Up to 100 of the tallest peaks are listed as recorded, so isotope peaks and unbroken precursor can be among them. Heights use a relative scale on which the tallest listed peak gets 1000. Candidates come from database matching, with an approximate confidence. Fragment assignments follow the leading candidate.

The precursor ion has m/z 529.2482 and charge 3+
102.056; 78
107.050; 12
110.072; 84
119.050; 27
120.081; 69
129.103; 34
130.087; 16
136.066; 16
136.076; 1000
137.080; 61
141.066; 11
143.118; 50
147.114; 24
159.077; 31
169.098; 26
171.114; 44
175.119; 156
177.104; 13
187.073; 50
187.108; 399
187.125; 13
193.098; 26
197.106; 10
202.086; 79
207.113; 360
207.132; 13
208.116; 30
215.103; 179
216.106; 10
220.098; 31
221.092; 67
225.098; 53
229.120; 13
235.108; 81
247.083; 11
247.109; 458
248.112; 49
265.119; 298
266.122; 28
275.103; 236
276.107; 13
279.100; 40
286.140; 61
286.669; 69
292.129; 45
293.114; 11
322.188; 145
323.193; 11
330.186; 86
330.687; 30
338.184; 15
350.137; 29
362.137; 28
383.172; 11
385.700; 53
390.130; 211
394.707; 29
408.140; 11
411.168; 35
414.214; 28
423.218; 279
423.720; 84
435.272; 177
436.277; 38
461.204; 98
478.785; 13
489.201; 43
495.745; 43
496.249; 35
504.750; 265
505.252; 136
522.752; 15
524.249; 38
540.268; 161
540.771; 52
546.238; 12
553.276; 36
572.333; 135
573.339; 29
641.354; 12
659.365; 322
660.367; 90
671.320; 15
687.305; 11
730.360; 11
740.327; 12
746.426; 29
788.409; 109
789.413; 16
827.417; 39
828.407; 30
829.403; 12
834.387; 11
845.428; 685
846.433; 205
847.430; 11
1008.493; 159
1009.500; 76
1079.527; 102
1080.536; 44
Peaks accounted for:
175.119 → y1
322.188 → y2
435.272 → y3
572.333 → y4
286.669 → y4++
659.365 → y5
330.186 → y5++
788.409 → y6
394.707 → y6++
845.428 → y7
423.218 → y7++
1008.493 → y8
504.750 → y8++
1079.527 → y9
540.268 → y9++
293.114 → b2
408.140 → b3
641.354 → y5-H2O
385.700 → y6-H2O++
827.417 → y7-H2O
828.407 → y7-NH3
414.214 → y7-H2O++
495.745 → y8-H2O++
275.103 → b2-H2O
390.130 → b3-H2O
489.201 → b4-H2O
102.056 → a1
265.119 → a2
143.118 → int VA-CO
159.077 → int GE-CO
171.114 → int VA
187.073 → int GE
187.108 → int DV-CO
193.098 → int YG-CO
197.106 → int SH-CO
207.113 → int AY-CO
215.103 → int DV
221.092 → int YG
225.098 → int SH
235.108 → int AY
279.100 → int YD
286.140 → int DVA
292.129 → int AYG
338.184 → int SHL
350.137 → int YGE
110.072 → imm(H)
120.081 → imm(F)
136.076 → imm(Y)
137.080 → imm(Y) M+1
208.116 → int AY-CO M+1
216.106 → int DV M+1
266.122 → a2 M+1
276.107 → b2-H2O M+1
323.193 → y2 M+1
330.687 → y5++ M+1
423.720 → y7++ M+1
436.277 → y3 M+1
496.249 → y8-H2O++ M+1
505.252 → y8++ M+1
540.771 → y9++ M+1
573.339 → y4 M+1
660.367 → y5 M+1
789.413 → y6 M+1
846.433 → y7 M+1
847.430 → y7 M+2
1009.500 → y8 M+1
1080.536 → y9 M+1
Match: EYDVAYGESHLFR
Match probability: 99%
Modified residues: none
Calculated monoisotopic mass: 1584.7209 Da
Error: +1.2 ppm
Bond coverage: 11 of 12
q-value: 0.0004
Protein match: Collagen alpha-1(VI) chain (COL6A1, P12109)
Observed mass: 1584.723 Da
Termini: one end was not made by the enzyme
Residues whose order the peaks leave open: E1-Y2

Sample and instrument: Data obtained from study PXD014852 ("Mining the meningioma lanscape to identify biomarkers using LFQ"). Sample origin: Homo sapiens. Sample details: material: brain tumor tissue; clinical group: meningioma. The digest was prepared with trypsin. Spectra were recorded on Q Exactive using HCD fragmentation.